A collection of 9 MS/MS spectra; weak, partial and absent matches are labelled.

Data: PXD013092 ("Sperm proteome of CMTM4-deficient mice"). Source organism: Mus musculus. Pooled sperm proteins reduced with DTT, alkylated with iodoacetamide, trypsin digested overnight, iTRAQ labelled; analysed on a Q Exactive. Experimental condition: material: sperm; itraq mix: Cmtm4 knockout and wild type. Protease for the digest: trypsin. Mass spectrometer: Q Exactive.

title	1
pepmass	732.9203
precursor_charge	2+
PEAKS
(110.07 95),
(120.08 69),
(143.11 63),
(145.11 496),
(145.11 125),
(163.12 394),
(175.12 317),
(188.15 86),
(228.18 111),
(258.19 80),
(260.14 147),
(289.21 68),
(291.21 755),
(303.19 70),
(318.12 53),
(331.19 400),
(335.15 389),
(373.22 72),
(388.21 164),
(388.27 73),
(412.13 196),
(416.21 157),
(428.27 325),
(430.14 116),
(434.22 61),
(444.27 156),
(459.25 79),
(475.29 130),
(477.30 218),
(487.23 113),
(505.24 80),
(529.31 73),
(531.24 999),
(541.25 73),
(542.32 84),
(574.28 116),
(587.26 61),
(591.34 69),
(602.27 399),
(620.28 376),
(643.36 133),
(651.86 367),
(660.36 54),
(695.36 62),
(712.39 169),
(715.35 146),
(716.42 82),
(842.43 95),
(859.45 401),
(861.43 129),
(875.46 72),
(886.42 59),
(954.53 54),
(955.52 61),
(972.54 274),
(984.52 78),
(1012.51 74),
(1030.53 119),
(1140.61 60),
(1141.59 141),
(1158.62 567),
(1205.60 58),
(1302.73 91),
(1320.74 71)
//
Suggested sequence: unassigned
Precursor neutral mass: 1463.826 Da

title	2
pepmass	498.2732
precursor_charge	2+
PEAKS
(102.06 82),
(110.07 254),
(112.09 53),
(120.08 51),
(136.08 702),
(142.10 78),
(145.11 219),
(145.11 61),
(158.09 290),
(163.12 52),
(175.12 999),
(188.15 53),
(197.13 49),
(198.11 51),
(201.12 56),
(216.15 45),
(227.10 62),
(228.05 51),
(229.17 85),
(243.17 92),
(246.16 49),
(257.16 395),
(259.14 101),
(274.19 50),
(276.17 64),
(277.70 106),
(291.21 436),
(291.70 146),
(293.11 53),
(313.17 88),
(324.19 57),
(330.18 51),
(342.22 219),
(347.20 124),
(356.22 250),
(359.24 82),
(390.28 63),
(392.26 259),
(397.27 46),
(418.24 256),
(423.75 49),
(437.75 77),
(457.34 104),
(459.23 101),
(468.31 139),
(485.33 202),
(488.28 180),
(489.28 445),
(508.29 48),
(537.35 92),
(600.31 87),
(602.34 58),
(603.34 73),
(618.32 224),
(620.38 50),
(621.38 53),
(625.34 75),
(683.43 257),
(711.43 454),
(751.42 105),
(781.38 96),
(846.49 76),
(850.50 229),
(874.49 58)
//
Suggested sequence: no peptide assigned
Precursor neutral mass: 994.532 Da

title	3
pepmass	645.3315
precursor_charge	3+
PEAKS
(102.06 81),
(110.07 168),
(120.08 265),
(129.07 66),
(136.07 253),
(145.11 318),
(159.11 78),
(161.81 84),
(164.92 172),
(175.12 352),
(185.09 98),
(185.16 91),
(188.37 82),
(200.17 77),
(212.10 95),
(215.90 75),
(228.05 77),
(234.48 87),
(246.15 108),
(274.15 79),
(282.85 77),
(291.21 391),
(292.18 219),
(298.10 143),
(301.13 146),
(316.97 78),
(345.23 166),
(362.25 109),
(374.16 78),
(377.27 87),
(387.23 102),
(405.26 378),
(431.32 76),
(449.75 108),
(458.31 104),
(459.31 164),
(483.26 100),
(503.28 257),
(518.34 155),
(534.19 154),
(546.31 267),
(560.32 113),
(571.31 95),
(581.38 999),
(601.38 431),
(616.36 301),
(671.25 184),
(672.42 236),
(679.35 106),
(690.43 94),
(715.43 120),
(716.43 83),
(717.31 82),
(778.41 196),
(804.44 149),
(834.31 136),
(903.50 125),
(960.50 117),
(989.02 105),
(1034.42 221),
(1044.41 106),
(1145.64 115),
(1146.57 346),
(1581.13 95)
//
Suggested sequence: no peptide assigned
Precursor neutral mass: 1932.973 Da

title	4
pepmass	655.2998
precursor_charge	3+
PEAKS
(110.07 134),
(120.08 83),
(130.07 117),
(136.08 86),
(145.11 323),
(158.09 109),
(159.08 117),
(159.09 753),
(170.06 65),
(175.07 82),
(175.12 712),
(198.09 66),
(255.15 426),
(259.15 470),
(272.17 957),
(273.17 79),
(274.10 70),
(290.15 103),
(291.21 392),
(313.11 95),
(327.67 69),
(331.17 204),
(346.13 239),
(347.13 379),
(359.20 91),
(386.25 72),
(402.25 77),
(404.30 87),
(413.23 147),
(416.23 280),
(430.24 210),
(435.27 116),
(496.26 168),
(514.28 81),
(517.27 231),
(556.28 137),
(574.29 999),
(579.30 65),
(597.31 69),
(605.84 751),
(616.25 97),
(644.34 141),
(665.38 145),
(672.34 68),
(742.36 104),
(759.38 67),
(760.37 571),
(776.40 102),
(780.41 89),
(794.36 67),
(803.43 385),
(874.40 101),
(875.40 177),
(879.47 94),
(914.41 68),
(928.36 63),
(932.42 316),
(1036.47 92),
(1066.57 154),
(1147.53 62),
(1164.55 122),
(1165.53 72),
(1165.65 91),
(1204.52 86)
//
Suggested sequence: unknown
Precursor neutral mass: 1962.878 Da

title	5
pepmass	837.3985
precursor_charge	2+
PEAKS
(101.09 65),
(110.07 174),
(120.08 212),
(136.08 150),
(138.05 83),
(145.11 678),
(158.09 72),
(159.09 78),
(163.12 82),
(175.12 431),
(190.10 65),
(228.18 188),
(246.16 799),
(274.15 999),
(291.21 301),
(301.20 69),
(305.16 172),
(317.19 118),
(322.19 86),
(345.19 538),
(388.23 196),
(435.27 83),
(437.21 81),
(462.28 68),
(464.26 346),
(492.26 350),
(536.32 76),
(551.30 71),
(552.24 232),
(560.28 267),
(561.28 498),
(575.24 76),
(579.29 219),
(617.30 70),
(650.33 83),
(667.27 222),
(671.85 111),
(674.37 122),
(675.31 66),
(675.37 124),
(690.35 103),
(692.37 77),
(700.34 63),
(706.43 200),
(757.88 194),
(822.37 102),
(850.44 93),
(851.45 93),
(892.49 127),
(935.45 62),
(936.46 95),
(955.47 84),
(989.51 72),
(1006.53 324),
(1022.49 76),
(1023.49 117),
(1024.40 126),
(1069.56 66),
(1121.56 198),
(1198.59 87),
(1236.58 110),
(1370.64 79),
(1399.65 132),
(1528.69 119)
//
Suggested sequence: no peptide assigned
Precursor neutral mass: 1672.782 Da

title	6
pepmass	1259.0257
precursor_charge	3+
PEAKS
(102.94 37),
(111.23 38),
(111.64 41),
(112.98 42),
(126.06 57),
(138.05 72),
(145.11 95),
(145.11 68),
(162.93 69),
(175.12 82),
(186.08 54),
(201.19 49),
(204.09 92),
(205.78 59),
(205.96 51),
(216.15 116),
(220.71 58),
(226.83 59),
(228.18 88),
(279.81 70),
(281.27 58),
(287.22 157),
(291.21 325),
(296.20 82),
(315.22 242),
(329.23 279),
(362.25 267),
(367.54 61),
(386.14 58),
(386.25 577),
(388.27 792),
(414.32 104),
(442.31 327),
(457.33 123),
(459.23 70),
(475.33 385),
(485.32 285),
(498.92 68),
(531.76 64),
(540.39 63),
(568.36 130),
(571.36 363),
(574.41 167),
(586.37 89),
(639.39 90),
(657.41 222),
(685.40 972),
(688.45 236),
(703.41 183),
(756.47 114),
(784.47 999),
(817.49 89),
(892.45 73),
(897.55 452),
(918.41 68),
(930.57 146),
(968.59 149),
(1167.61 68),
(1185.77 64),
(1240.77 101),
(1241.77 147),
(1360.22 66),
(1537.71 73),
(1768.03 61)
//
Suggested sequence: no peptide assigned
Precursor neutral mass: 3774.055 Da

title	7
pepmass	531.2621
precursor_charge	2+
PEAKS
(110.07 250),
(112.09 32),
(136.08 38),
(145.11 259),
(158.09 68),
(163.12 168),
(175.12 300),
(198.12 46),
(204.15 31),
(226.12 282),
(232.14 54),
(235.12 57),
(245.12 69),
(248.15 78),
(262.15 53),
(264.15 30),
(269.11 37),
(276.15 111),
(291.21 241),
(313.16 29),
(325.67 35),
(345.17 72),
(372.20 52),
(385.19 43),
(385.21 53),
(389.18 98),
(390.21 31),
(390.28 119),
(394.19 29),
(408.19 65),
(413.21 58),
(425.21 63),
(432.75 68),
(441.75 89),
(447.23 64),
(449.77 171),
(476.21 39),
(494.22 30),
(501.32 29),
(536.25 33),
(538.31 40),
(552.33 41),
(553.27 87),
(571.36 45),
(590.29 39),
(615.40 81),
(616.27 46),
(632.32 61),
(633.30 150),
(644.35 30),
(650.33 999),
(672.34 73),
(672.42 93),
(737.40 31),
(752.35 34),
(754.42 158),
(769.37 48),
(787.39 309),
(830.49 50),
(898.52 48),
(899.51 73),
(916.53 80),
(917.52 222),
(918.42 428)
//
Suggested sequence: none found
Precursor neutral mass: 1060.510 Da

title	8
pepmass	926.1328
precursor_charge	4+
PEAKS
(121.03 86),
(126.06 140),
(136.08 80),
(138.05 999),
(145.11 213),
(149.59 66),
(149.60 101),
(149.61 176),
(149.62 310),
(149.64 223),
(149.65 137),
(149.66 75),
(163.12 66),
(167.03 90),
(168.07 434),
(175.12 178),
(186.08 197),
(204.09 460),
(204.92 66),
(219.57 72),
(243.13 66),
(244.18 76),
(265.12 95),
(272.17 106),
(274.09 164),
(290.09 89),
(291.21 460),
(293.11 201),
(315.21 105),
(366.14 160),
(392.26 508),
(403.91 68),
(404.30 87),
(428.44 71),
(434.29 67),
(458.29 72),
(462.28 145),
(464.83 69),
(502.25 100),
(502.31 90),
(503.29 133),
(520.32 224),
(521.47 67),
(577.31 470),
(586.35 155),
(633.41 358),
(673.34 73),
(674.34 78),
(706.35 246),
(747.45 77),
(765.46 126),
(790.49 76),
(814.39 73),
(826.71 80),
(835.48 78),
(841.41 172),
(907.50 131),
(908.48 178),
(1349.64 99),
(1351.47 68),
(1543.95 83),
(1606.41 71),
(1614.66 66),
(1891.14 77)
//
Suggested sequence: no peptide assigned
Precursor neutral mass: 3700.502 Da

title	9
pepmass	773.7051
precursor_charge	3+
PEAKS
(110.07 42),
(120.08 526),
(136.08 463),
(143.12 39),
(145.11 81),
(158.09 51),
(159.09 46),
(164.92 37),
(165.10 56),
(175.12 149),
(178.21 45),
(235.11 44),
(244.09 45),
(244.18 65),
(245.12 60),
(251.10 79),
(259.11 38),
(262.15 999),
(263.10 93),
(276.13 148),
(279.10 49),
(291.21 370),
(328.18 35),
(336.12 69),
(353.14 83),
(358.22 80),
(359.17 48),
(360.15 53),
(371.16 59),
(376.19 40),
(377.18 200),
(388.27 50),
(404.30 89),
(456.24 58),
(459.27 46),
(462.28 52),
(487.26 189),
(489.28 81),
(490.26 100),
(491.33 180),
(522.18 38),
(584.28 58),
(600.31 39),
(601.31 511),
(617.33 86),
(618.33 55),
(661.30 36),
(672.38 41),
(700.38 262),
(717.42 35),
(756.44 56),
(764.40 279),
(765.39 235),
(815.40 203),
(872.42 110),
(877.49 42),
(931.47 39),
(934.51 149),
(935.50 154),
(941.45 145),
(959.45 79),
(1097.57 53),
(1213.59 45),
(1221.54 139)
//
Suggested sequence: unidentified
Precursor neutral mass: 2318.093 Da